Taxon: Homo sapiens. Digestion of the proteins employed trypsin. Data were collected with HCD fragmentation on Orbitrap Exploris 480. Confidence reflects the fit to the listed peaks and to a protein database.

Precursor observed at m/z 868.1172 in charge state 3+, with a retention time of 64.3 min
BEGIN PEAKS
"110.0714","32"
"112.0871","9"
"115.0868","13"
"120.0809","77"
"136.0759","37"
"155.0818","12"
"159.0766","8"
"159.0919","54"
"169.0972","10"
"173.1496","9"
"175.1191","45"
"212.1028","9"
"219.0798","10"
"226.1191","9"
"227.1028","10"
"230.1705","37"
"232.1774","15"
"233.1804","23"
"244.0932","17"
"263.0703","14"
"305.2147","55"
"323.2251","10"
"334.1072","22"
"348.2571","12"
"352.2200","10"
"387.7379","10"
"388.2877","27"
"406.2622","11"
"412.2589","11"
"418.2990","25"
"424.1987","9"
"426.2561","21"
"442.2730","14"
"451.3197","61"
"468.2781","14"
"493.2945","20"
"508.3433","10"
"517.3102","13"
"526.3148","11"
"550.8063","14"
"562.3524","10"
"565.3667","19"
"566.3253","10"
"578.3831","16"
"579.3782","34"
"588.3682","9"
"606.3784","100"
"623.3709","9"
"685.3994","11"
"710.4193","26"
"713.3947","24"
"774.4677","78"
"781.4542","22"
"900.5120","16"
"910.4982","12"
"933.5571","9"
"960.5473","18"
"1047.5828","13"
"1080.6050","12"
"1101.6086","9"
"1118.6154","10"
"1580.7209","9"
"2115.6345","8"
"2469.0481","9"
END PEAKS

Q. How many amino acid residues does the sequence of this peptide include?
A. Its length is 19 residues.

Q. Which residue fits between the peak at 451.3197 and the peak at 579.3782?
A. The gap equals 128.0585 and corresponds to glutamine (Q), which has a residue mass of 128.0586.

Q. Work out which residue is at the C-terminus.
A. It is lysine (K).

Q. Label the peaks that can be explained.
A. 159.0919 imm W | 244.0932 internal DAG | 305.2147 whole tag | 334.1072 internal AM(ox)D | 406.2622 b1 | 451.3197 y1 | 493.2945 b2 | 562.3524 y2-NH3 | 578.3831 a3 | 579.3782 y2 | 588.3682 b3-H2O | 606.3784 b3 | 710.4193 y3 | 774.4677 b5 | 781.4542 y4 | 910.4982 y5 | 960.5473 b6 | 1047.5828 b7 | 1080.6050 y7 | 1118.6154 b8

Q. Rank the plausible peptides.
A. (tmtpro)-TSLPAWSAAM(ox)DAGLEAMQK(tmtpro), 99%

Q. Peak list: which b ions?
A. b1, b2, b3, b5, b6, b7 and b8.